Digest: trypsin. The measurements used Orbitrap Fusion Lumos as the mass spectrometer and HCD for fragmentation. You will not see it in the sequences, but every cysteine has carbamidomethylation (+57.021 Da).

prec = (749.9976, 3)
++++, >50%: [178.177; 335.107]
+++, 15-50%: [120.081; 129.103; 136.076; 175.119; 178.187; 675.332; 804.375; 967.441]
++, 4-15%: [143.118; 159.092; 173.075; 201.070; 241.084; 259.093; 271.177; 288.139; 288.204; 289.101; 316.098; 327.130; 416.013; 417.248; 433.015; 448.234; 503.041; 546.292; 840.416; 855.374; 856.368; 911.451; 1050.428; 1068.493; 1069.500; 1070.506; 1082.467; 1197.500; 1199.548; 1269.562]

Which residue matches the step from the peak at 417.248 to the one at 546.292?
The observed gap, 129.044, agrees with the residue mass of glutamate (E), 129.043.

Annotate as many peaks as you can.
175.119 [y1], 288.204 [y2], 417.248 [y3], 546.292 [y4], 675.332 [y5], 804.375 [y6], 967.441 [y7], 1082.467 [y8], 1197.500 [y9], 271.177 [y2-17], 327.130 [internal-GPGD], 120.081 [imm. F], 136.076 [imm. Y]

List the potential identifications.
FKGPGDTSNFDDYEEEEIR
Confidence in the match: almost certain

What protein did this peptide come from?
cAMP-dependent protein kinase catalytic subunit alpha (PRKACA, P17612, Homo sapiens), residues 319 to 337; number of other genes with the same peptide: 2.

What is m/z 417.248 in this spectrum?
The m/z 417.248 peak is y3, meaning the last 3 residues (EIR), charge 1+.

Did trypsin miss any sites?
Cleavage did not occur after K2; the total is 1.